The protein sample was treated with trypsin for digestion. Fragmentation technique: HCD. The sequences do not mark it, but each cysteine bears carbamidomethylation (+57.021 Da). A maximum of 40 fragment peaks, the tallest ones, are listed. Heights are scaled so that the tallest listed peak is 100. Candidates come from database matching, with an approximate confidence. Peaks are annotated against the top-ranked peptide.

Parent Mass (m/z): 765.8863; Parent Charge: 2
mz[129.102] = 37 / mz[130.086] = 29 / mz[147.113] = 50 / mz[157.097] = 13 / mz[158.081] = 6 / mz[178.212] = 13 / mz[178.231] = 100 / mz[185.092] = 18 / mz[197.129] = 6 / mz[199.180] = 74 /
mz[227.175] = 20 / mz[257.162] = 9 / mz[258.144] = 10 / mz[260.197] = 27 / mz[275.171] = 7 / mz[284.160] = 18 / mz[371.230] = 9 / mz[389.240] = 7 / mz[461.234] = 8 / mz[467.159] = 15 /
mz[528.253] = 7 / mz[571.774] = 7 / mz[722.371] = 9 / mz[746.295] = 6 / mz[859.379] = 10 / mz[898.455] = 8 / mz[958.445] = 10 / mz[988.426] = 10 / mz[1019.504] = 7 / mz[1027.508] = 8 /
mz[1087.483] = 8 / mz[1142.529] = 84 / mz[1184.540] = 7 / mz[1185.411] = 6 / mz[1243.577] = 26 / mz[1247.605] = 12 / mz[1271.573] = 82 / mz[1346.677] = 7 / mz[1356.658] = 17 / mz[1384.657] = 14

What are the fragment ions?
y1 147.113, y2 260.197, y3 389.240, y8 1019.504, y10 1247.605, y11 1346.677, y12²⁺ 722.371, b2 185.092, b3 284.160, b8 898.455, b9 1027.508, b10 1142.529, b10²⁺ 571.774, b11 1271.573, b12 1384.657, y1-H2O 129.102, y1-NH3 130.086, y3-H2O 371.230, a2 157.097, a11 1243.577, a12 1356.658, int PV 197.129

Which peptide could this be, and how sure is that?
{"SPVLDRTEEDELK": "99%"}

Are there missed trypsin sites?
Cleavage was missed after R6, for a total of 1.